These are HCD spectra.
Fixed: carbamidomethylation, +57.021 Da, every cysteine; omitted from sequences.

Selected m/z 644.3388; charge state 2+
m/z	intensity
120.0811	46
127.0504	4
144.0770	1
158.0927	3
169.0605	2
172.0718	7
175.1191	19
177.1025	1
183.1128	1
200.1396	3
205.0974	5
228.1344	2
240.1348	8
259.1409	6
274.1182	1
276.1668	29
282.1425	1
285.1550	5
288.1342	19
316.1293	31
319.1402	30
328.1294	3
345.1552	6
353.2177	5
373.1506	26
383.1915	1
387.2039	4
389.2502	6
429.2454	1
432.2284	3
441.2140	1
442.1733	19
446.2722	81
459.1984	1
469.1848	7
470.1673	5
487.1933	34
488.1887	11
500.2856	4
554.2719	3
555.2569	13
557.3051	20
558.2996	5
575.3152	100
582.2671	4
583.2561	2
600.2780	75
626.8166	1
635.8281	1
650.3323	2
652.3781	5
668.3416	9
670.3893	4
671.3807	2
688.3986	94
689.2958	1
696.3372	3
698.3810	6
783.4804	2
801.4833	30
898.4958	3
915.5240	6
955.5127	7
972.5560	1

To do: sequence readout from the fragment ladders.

At charge 2+, a precursor m/z of 644.3388 gives a neutral mass of 1286.663 Da.

y ladder, read from the C-terminal end, beginning with water plus a proton (19.018):
y1 175.1191: +156.1013 = R
y2 276.1668: +101.0477 = T
y3 389.2502: +113.0834 = L/I
y4 446.2722: +57.0220 = G
y5 575.3152: +129.0430 = E
y6 688.3986: +113.0834 = L/I
y7 801.4833: +113.0847 = L/I
y8 915.5240: +114.0407 = N
y9 972.5560: +57.0320 = G
Step from the last y ion to MH+: 315.11 = a gap (could be E + W, in either order)

The b ions, taken from the N-terminus, build up from a proton (1.007):
b? 169.0605: +168.0532 = a gap (residues unknown)
b? 316.1293: +147.0688 = F
b? 373.1506: +57.0213 = G
b? 487.1933: +114.0427 = N
b? 600.2780: +113.0847 = L/I

Reading, N- to C-terminus: <gap 168.0532>FGNLLEGLTR (unresolved stretches are given as masses). Leu and Ile weigh the same, so both are written L.

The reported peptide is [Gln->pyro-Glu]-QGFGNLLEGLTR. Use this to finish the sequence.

Gap 168.0532 -> [Gln->pyro-Glu]-QG (168.053)
Calculated mass 1286.662 Da; observed 1286.663 Da.

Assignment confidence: 99%
Annotated peaks: y(1) at 175.1191, y(2) at 276.1668, y(3) at 389.2502, y(4) at 446.2722, y(5) at 575.3152, y(6) at 688.3986, y(7) at 801.4833, y(8) at 915.5240, y(9) at 972.5560, b(2) at 169.0605, b(3) at 316.1293, b(4) at 373.1506, b(5) at 487.1933, b(6) at 600.2780, y(1)-NH3 at 158.0927, y(2)-NH3 at 259.1409, y(4)-NH3 at 429.2454, y(5)-H2O at 557.3051, y(6)-H2O at 670.3893, y(8)-NH3 at 898.4958, y(9)-NH3 at 955.5127, b(5)-H2O at 469.1848, b(5)-NH3 at 470.1673, b(6)-H2O at 582.2671, b(6)-NH3 at 583.2561, b(7)-NH3 at 696.3372, a(3) at 288.1342, a(4) at 345.1552, a(5) at 459.1984, prec-NH3++ at 635.8281, int. GN-CO at 144.0770, int. GN at 172.0718, int. GF-CO at 177.1025, int. NL-CO at 200.1396, int. GF at 205.0974, int. NL at 228.1344, int. GNL at 285.1550, int. FGN at 319.1402, immonium F at 120.0811